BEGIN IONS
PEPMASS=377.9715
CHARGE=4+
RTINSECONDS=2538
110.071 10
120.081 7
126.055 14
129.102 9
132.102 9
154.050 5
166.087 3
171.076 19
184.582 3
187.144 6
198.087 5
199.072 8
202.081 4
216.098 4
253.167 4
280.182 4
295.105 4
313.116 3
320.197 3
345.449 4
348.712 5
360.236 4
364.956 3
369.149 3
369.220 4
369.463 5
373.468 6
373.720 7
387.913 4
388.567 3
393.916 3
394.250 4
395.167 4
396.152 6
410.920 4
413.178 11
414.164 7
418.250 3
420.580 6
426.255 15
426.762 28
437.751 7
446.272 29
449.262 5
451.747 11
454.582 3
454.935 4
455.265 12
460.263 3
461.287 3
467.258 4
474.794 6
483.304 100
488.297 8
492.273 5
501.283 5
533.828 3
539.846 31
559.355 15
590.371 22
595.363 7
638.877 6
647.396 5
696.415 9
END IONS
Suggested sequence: QSNTILRHLGRTL
Posterior probability: 99%
Mods: none; Elemental formula: C64H113N23O19; Mass error: -0.9 ppm; Explained intensity: 60%; Backbone bonds with an ion: 9 of 12; Source protein: Glutathione S-transferase P (GSTP1, P09211); Residues whose order the peaks leave open: Q1-S2, G10-T12
Peak identities:
  483.30 y8++
  539.85 y9++
  446.27 y4
  426.76 y7++
  590.37 y10++
  559.36 y5
  413.18 b4-H2O
  110.07 H immonium
  696.42 y6
  132.10 y1
  199.07 b2-NH3
  414.16 b4-NH3
  373.72 prec-NH3++++
  474.79 y8-NH3++
  373.47 prec-H2O++++
  348.71 y6++
  198.09 b2-H2O
  647.40 y11++
  360.24 y9+++
  202.08 internal-SN
  216.10 b2
  280.18 y5++
  394.25 y10+++ M+1
  418.25 y7-NH3++
  393.92 y10+++
  313.12 b3-NH3

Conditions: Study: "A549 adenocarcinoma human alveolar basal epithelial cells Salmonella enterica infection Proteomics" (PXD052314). The study's record names Escherichia coli and Homo sapiens. The sample: strain: A549; material: cells. The spectra come from peptides that were not subjected to protease digestion. Run on Orbitrap Exploris 480, fragmented with HCD.